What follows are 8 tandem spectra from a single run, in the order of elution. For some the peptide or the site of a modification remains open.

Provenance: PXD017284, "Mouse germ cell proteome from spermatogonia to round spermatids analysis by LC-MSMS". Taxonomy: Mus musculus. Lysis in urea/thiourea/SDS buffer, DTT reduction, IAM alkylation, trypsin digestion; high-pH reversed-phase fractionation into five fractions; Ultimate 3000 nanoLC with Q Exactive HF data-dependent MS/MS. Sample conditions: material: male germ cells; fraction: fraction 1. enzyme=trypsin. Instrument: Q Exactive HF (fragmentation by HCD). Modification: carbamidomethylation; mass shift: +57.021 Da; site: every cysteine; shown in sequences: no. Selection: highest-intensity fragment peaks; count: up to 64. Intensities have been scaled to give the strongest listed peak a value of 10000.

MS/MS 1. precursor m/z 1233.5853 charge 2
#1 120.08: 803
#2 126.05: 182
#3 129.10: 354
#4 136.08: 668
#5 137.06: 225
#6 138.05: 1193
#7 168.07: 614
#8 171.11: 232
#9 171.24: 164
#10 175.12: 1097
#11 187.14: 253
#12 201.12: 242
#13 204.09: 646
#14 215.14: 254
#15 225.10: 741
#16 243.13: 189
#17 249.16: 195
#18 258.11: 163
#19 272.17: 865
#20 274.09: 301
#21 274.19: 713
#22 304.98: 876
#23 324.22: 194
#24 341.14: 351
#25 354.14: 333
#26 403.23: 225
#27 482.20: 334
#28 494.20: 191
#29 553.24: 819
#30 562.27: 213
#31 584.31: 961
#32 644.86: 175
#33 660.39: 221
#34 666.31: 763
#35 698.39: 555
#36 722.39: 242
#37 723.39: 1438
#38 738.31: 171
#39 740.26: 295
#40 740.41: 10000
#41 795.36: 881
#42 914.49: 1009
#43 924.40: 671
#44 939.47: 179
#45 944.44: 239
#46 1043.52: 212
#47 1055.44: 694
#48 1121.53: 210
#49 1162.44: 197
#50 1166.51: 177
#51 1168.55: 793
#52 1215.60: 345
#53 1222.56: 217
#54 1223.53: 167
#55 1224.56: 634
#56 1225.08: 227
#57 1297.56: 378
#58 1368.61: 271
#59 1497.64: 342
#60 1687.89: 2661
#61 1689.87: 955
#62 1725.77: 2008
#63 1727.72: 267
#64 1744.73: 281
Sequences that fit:
1) SHEQALEEMLEAELDPSQRPR via the M+1 peak: 99%
Peak assignments:
  175.12 y1
  272.17 y2
  740.41 y6
  225.10 b2
  354.14 b3
  482.20 b4
  553.24 b5
  666.31 b6
  795.36 b7
  924.40 b8
  1055.44 b9
  1168.55 b10
  1297.56 b11
  1368.61 b12
  1497.64 b13
  1725.77 b15
  722.39 y6-H2O
  723.39 y6-NH3
  1224.56 p-NH3²⁺
  215.14 internal LE-CO
  243.13 internal LE
  258.11 internal EQ

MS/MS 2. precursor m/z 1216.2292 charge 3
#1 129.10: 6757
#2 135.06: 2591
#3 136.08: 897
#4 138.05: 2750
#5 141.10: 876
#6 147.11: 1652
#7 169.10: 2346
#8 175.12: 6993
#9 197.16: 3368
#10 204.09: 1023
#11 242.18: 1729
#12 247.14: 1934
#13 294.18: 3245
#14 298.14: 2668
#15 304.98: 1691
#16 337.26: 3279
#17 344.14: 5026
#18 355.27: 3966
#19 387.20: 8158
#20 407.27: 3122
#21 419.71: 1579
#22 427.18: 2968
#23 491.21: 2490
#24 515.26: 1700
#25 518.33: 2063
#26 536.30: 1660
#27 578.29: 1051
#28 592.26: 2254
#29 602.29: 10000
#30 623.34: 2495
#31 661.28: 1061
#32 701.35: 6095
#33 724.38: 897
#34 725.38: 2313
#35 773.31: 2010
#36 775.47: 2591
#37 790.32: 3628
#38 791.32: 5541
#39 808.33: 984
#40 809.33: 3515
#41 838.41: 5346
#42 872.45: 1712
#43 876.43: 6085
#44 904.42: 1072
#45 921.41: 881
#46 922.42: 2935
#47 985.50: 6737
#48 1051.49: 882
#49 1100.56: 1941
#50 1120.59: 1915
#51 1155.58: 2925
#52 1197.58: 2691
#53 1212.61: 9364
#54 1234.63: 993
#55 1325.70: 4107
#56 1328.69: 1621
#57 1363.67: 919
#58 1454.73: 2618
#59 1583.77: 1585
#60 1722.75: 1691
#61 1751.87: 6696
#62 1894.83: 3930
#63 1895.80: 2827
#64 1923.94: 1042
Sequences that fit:
1) KLIYGTVTEDNEDEDGDPAEELGGLFHVSQPDR via the M+1 peak: 99%
Peak assignments:
  175.12 y1
  387.20 y3
  515.26 y4
  602.29 y5
  701.35 y6
  838.41 y7
  419.71 y7²⁺
  1155.58 y10
  578.29 y10²⁺
  1212.61 y11
  1325.70 y12
  1454.73 y13
  1583.77 y14
  1751.87 y16
  876.43 y16²⁺
  1923.94 y18
  242.18 b2
  355.27 b3
  518.33 b4
  775.47 b7
  1120.59 b10
  1234.63 b11
  1363.67 b12
  1722.75 b15
  1894.83 b17
  337.26 b3-H2O
  141.10 internal PA-CO
  169.10 internal PA
  298.14 internal PAE
  427.18 internal PAEE
  136.08 imm(Y)

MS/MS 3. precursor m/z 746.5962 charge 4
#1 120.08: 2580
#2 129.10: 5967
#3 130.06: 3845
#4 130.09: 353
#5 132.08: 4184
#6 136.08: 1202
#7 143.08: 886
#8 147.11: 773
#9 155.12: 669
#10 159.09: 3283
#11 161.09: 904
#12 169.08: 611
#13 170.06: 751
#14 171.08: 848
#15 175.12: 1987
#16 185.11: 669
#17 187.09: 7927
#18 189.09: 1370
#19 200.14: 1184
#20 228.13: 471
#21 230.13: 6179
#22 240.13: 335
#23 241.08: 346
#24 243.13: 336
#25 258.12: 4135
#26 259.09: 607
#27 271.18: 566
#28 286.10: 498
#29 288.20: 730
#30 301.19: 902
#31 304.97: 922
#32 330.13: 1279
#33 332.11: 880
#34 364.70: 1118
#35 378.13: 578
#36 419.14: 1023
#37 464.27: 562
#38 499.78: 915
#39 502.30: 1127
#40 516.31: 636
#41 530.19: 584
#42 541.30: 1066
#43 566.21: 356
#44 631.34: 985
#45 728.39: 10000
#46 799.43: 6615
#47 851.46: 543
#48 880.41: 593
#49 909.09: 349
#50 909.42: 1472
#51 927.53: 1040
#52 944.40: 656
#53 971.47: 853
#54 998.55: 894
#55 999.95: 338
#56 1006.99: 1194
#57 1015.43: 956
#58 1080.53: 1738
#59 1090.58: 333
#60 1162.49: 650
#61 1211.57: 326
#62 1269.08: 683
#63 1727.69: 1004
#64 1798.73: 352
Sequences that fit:
1) AWSTDDFFAGLREDEEDAKAPEEVVR via the M+1 peak: 99%
Peak assignments:
  175.12 y1
  502.30 y4
  631.34 y5
  728.39 y6
  364.70 y6²⁺
  799.43 y7
  927.53 y8
  464.27 y8²⁺
  998.55 y9
  499.78 y9²⁺
  971.47 y17²⁺
  1006.99 y18²⁺
  1080.53 y19²⁺
  1211.57 y21²⁺
  1269.08 y22²⁺
  909.09 y24³⁺
  258.12 b2
  230.13 a2
  161.09 internal ST-CO
  171.08 internal ST-H2O
  189.09 internal ST
  200.14 internal AK
  241.08 internal EE-H2O
  259.09 internal EE
  271.18 internal AKA
  332.11 internal TDD
  378.13 internal DDF
  419.14 internal STDD
  120.08 imm(F)
  159.09 imm(W)
  909.42 y24³⁺+i

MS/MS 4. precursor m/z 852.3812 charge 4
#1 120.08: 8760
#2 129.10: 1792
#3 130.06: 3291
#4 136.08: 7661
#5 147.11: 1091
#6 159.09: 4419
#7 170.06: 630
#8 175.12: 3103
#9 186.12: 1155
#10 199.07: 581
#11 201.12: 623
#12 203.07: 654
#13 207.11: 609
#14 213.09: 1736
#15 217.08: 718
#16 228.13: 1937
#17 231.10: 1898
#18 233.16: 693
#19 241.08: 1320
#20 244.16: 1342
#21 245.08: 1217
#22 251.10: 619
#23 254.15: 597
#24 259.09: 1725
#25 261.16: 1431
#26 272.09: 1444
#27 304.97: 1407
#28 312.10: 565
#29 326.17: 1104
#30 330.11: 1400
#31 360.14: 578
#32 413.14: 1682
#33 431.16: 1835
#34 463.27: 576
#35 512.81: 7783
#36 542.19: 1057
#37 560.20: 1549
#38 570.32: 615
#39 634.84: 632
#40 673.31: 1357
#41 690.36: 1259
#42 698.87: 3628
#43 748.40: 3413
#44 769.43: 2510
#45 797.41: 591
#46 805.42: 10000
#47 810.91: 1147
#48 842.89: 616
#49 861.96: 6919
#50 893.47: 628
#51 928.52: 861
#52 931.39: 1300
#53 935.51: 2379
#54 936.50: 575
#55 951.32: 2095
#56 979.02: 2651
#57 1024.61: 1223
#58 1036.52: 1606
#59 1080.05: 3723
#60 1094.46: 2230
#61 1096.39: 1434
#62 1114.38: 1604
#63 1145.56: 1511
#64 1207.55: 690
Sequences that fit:
1) ESMTEEEDYMSDSFINVQEDVRPGVPMLR via the M+3 peak: 99%
Peak assignments:
  175.12 y1
  769.43 y7
  463.27 y8²⁺
  1024.61 y9
  512.81 y9²⁺
  570.32 y10²⁺
  634.84 y11²⁺
  698.87 y12²⁺
  748.40 y13²⁺
  805.42 y14²⁺
  861.96 y15²⁺
  935.51 y16²⁺
  979.02 y17²⁺
  1036.52 y18²⁺
  1080.05 y19²⁺
  1145.56 y20²⁺
  217.08 b2
  951.32 b8
  1114.38 b9
  690.36 y12-NH3²⁺
  199.07 b2-H2O
  330.11 b3-H2O
  431.16 b4-H2O
  560.20 b5-H2O
  1096.39 b9-H2O
  203.07 internal SD
  213.09 internal TE-H2O
  228.13 internal IN
  231.10 internal TE
  233.16 internal FI-CO
  241.08 internal EE-H2O
  245.08 internal ED
  254.15 internal PGV
  259.09 internal EE
  261.16 internal FI
  360.14 internal TEE
  120.08 imm(F)
  136.08 imm(Y)

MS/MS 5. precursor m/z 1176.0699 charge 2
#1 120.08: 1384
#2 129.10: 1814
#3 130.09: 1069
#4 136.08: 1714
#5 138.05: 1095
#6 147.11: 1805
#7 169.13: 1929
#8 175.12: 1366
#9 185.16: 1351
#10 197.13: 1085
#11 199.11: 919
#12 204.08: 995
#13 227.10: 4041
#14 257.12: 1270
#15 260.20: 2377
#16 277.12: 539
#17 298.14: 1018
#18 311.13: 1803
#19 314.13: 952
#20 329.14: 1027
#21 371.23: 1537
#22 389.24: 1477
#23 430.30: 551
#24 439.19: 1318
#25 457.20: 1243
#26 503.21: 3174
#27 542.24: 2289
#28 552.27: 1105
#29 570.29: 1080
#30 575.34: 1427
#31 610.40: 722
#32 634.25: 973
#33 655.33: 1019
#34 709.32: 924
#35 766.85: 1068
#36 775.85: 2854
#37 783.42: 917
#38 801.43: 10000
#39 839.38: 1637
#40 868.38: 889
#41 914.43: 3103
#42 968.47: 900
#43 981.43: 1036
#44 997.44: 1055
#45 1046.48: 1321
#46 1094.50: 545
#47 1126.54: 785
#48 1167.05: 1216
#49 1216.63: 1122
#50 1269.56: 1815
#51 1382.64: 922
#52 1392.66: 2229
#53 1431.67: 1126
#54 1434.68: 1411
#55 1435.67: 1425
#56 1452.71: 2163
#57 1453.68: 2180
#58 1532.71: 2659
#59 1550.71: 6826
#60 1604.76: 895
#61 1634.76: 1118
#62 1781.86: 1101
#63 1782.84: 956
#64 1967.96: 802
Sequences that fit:
1) EAQQLFLEPEVLDPESVELK plus a potassium ion in place of a proton (+37.956 Da), site not determined: 90%
Peak assignments:
  147.11 y1
  260.20 y2
  389.24 y3
  575.34 y5
  801.43 y7
  1781.86 y15
  329.14 b3
  457.20 b4
  570.29 b5
  997.44 b8
  1550.71 b13
  129.10 y1-H2O
  130.09 y1-NH3
  371.23 y3-H2O
  783.42 y7-H2O
  311.13 b3-H2O
  439.19 b4-H2O
  552.27 b5-H2O
  1532.71 b13-H2O
  199.11 internal PE-CO
  227.10 internal PE
  257.12 internal QQ
  314.13 internal PES
  655.33 internal PESVEL
  120.08 imm(F)

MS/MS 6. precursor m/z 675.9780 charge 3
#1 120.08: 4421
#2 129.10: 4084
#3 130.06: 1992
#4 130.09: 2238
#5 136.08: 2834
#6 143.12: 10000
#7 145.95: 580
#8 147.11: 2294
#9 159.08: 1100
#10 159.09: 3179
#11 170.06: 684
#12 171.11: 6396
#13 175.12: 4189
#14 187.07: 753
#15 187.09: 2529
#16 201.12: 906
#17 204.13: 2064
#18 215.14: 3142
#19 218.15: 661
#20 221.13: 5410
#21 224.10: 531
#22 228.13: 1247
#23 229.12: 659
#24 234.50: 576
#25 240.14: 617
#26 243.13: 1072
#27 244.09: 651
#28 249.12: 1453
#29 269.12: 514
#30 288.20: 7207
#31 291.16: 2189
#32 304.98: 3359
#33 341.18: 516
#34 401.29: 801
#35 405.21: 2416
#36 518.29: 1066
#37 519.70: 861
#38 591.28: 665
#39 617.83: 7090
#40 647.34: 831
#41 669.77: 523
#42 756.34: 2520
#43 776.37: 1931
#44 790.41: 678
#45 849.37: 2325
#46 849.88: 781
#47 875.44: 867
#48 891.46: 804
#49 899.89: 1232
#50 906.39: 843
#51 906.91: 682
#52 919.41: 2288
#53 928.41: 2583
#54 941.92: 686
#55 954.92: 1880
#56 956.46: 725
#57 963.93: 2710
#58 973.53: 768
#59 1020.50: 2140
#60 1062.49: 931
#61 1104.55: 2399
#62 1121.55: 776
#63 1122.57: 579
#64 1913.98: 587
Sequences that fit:
1) VAGTGEGGLEELVEELNSGK with a calcium ion in place of two protons (+37.947 Da) (unlocalised): 90%
Peak assignments:
  147.11 y1
  204.13 y2
  291.16 y3
  405.21 y4
  518.29 y5
  647.34 y6
  776.37 y7
  875.44 y8
  756.34 y14²⁺
  849.37 y16²⁺
  899.89 y17²⁺
  928.41 y18²⁺
  963.93 y19²⁺
  171.11 b2
  228.13 b3
  129.10 y1-H2O
  130.09 y1-NH3
  919.41 y18-H2O²⁺
  954.92 y19-H2O²⁺
  143.12 a2
  244.09 internal GEG

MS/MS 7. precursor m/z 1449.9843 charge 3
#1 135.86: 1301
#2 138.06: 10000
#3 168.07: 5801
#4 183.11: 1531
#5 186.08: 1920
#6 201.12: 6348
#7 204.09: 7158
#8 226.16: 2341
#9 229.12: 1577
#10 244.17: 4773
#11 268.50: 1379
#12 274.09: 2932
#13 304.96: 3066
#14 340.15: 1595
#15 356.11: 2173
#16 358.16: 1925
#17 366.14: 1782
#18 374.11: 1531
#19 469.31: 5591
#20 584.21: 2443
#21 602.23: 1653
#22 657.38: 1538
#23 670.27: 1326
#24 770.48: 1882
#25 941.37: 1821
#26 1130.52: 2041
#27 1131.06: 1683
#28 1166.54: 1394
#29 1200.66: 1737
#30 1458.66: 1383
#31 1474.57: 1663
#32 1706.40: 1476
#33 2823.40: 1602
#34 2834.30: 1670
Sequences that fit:
1) EVEEDLDELYDSLEMYNPSDSGPEMEETESILSTPKPK via the M+2 peak: 55%
Peak assignments:
  244.17 y2
  469.31 y4
  657.38 y6
  770.48 y7
  229.12 b2
  358.16 b3
  602.23 b5
  226.16 y2-H2O
  340.15 b3-H2O
  584.21 b5-H2O
  941.37 b8-H2O
  201.12 a2

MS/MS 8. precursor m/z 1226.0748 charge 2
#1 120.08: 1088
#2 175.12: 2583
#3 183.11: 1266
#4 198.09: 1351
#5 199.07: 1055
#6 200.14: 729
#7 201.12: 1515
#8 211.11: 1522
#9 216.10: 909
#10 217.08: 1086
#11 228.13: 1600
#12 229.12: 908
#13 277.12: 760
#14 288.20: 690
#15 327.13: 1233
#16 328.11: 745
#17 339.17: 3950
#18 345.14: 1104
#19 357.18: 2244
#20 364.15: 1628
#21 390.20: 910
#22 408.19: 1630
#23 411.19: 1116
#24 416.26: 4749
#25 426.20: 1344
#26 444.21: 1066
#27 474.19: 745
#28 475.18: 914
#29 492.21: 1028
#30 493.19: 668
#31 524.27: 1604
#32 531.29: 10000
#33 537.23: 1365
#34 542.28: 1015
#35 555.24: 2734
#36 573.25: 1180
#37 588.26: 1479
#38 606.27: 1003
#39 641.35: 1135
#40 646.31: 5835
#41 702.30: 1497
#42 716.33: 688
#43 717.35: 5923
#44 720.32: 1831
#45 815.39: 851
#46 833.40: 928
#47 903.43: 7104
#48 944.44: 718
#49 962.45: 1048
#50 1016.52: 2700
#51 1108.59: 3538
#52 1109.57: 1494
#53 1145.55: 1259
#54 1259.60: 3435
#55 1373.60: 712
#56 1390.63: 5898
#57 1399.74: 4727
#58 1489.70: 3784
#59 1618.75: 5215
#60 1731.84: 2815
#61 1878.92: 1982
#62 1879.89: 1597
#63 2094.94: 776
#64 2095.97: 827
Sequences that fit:
1) EVQSEFIEVMNEIWAN(+0.98)DQIR: 99%
Peak assignments:
  175.12 y1
  288.20 y2
  416.26 y3
  531.29 y4
  646.31 y5
  717.35 y6
  903.43 y7
  1016.52 y8
  1145.55 y9
  1259.60 y10
  1390.63 y11
  1489.70 y12
  1618.75 y13
  1731.84 y14
  229.12 b2
  357.18 b3
  444.21 b4
  573.25 b5
  720.32 b6
  833.40 b7
  211.11 b2-H2O
  339.17 b3-H2O
  426.20 b4-H2O
  555.24 b5-H2O
  702.30 b6-H2O
  815.39 b7-H2O
  201.12 a2
  198.09 internal QS-H2O
  199.07 internal SE-H2O
  200.14 internal VQ-CO
  216.10 internal QS
  217.08 internal SE
  228.13 internal VQ
  277.12 internal EF
  327.13 internal QSE-H2O
  345.14 internal QSE
  364.15 internal SEF
  390.20 internal EFI
  492.21 internal QSEF
  120.08 imm(F)